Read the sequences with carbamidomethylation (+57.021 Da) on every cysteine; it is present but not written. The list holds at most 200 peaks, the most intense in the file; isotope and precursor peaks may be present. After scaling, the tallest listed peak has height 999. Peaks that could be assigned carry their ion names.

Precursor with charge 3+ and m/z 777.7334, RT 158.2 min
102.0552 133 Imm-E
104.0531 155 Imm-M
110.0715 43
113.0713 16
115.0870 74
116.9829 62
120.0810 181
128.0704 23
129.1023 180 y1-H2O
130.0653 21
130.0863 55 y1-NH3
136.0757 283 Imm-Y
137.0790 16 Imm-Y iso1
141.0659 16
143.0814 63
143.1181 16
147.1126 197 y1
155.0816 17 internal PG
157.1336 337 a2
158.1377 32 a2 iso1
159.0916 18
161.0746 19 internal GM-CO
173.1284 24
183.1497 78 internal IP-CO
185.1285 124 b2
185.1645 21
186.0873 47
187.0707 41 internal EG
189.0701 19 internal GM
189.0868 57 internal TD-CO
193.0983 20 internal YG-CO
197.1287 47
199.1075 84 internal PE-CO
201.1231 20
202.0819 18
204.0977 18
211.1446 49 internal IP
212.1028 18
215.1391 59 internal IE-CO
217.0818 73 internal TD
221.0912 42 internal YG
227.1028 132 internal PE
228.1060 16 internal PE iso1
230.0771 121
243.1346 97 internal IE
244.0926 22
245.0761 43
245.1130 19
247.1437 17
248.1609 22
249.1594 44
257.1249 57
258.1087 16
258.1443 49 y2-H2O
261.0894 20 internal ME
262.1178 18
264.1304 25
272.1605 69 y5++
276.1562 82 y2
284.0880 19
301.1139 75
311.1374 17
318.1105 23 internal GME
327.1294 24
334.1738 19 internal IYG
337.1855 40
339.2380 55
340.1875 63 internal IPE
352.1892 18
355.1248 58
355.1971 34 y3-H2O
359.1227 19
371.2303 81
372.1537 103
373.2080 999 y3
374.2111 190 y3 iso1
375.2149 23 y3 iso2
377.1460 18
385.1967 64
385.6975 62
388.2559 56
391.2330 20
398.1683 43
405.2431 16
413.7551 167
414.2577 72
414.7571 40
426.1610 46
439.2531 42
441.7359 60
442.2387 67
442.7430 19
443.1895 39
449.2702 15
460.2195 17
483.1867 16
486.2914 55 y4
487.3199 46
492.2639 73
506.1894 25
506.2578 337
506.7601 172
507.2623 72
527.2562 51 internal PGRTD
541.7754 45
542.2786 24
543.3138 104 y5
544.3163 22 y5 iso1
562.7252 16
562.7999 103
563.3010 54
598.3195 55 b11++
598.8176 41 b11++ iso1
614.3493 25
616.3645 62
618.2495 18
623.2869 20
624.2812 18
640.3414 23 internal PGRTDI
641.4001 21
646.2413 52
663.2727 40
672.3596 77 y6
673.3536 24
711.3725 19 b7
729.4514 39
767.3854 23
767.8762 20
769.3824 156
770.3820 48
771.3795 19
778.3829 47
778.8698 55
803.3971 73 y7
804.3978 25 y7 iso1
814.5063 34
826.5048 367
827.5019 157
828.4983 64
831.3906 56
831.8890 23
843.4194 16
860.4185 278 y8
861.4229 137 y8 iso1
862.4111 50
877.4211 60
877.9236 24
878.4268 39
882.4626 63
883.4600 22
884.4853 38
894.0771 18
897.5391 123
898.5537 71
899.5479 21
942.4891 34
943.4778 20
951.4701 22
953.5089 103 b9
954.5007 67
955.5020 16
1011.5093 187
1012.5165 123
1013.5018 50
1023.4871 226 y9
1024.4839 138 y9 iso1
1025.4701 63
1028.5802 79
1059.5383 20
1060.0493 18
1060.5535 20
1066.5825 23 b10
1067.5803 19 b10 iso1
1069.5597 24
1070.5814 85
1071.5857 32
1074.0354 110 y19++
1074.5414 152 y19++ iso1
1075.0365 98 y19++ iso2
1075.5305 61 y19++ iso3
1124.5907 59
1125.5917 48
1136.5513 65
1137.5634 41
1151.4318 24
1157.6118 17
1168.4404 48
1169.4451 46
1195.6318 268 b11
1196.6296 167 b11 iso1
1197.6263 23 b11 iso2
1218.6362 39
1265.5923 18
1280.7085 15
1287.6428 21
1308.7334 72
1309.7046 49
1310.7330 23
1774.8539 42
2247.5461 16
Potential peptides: {"AIPGRTDIELEIYGMEGIPEK": 0.99}
PTMs: none | Error: -1.9 ppm | Bonds covered: 14 of 20 | Protein's organism: Homo sapiens | Precursor neutral mass: 2330.178 Da | Stretches of unproven order: A1-I2, P3-D7, I8-E9

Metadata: Species of origin: Homo sapiens. Conditions of this sample: method: Q Exactive, LC-MS/MS. Fragmentation type: HCD.